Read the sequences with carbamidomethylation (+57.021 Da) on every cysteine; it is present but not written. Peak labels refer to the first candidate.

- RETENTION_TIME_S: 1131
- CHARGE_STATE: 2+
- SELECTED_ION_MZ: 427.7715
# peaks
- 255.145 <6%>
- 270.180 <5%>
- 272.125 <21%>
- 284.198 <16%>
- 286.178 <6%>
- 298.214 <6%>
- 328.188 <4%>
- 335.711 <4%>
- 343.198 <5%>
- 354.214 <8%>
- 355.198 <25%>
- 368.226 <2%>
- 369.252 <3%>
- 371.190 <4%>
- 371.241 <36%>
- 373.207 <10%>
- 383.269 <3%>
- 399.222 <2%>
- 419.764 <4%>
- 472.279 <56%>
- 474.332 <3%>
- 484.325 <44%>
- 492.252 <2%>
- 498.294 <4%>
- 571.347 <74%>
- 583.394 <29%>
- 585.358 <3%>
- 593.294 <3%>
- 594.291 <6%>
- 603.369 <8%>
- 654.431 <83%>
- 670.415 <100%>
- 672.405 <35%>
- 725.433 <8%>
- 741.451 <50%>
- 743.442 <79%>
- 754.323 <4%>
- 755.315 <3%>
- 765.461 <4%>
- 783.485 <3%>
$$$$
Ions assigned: {"y3": 373.207, "y4": 472.279, "y5": 571.347, "y5^2": 286.178, "y6": 670.415, "y6^2": 335.711, "y7": 741.451, "b3": 284.198, "b4": 383.269, "y3-H2O": 355.198, "internal AVV": 270.180, "internal VVV": 298.214, "internal VVE": 328.188, "internal AVVV": 369.252}
Ranked matches:
1) LAVVVEPK - high
Chemical formula: C40H71N9O11 | Calculated mass: 853.5273 Da | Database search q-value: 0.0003 | Species: Myxococcus xanthus | Neutral mass: 853.528 Da | Stretches of unproven order: E6-K8
Another precursor seems to contribute: AEAVLPVR, 2+, precursor 427.76. Ions: b3 272.125, b4 371.190, y3 371.241, y4 484.325, y5 583.394, y6 654.431

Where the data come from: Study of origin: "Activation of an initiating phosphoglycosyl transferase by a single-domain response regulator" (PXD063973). The sample is from Myxococcus xanthus DK 1622. Protease for the digest: trypsin. Acquired on Orbitrap Exploris 480 with HCD.